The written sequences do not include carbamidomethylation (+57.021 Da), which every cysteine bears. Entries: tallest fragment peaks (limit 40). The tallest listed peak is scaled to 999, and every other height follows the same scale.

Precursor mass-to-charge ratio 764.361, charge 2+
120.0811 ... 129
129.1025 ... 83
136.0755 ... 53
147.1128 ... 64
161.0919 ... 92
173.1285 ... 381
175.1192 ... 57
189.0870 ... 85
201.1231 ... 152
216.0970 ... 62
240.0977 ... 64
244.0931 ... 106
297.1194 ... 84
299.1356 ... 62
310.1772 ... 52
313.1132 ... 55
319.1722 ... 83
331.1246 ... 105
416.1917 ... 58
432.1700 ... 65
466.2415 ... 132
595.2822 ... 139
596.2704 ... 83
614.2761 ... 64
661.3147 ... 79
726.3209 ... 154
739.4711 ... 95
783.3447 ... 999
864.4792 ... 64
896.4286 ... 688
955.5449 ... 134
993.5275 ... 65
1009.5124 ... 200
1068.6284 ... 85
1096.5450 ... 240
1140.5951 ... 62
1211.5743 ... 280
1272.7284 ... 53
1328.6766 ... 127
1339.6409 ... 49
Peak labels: immonium F (120.08), a(2) (161.09), int(SL-CO) (173.13), y(1) (175.12), b(2) (189.09), int(SL) (201.12), int(SQ) (216.10), int(QD) (244.09), b(3)-H2O (299.14), int(SQD-H2O) (313.11), y(3) (319.17), int(SQD) (331.12), b(4) (432.17), y(4) (466.24), y(5) (595.28), b(6)-H2O (614.28), y(12)-H2O++ (661.31), y(6) (726.32), y(7) (783.34), y(8) (896.43), y(9) (1009.51), y(10) (1096.55), y(11) (1211.57), y(12) (1339.64)
Possible sequences:
- TSQDSLLGMEFSGR (99%)
Mods: none
Calculated monoisotopic mass: 1526.7035 Da
Bond coverage: 11 of 13
Protein: Fatty acid synthase (FASN, P49327)
Residues: 1593-1606
Precursor neutral mass: 1526.707 Da
Stretches of unproven order: T1-S2, S12-G13

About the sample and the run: Taxonomy: Homo sapiens. Conditions of this sample: run type: fraction series; strain: Hep3B; material: cells; health: hepatocellular carcinoma; method: Q Exactive, data-dependent LC-MS/MS; fraction: fraction 5. The fragmentation method was HCD.